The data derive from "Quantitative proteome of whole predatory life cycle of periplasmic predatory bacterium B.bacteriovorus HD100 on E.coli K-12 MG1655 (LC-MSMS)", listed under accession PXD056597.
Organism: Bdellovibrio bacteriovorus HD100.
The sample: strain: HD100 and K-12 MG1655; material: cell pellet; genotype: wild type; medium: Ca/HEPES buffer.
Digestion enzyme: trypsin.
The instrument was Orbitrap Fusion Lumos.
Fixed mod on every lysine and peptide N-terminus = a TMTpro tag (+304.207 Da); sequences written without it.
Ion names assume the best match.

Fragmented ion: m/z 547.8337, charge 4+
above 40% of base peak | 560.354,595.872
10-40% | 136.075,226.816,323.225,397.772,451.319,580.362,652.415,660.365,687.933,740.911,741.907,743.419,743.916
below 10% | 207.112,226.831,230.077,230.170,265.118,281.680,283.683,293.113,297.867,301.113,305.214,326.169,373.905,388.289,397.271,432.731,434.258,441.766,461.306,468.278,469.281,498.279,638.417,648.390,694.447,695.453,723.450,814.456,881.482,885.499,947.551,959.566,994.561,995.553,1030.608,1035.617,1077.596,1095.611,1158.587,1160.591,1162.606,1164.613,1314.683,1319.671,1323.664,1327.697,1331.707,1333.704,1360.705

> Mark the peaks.
451.319 -> y1 +K, 580.362 -> y2 +E, 743.419 -> y3 +Y, 814.456 -> y4 +A, 885.499 -> y5 +A, 397.772 -> b2 2+ +GK, 560.354 -> b5 2+ +PLD, 595.872 -> b6 2+ +A, 652.415 -> b7 2+ +I, 687.933 -> b8 2+ +A, 723.450 -> b9 2+ +A, 281.680 -> y2-H2O 2+, 265.118 -> int YE-CO, 293.113 -> int YE, 326.169 -> int PLD, 136.075 -> imm. Y, 305.214 -> cleaved tag

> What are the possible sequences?
GKPLDAIAAYEK, secure

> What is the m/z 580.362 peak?
The signal at m/z 580.362 is annotated y2: the last 2 residues (EK), charge 1+.

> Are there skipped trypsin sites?
The peptide contains none.